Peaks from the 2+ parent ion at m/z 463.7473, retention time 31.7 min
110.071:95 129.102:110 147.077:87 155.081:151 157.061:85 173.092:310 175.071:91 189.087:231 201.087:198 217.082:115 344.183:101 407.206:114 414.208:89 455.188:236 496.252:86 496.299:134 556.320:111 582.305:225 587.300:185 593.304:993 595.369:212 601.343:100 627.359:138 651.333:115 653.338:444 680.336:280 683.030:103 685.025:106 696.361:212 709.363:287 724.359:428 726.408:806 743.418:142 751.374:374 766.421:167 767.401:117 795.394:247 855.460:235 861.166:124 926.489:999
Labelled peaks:
496.299,y4
595.369,y5
726.408,y6
855.460,y7
201.087,b2
587.300,b5
724.359,b6
795.394,b7
173.092,a2
696.361,a6
767.401,a7
926.489,prec
110.071,immonium H
Top candidate: AEMVRHAL
Est. probability: 0.99
Lower-ranked matches: none close
Formula: C39H67N13O11S
Precursor error: -0.3 ppm
Bonds covered: 7 of 7
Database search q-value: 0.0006
Protein match: V-type proton ATPase subunit F (ATP6V1F, Q16864)
Residues whose order the peaks leave open: none

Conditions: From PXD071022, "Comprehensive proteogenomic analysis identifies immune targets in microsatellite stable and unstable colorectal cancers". The sample material stems from Homo sapiens. Conditions of this sample: material: primary tumor tissue (colon); clinical group: colorectal adenocarcinoma; extract: HLA class I peptides (W6/32 immunoprecipitation). Digestion protocol: none (no protease). Spectra from Orbitrap Ascend.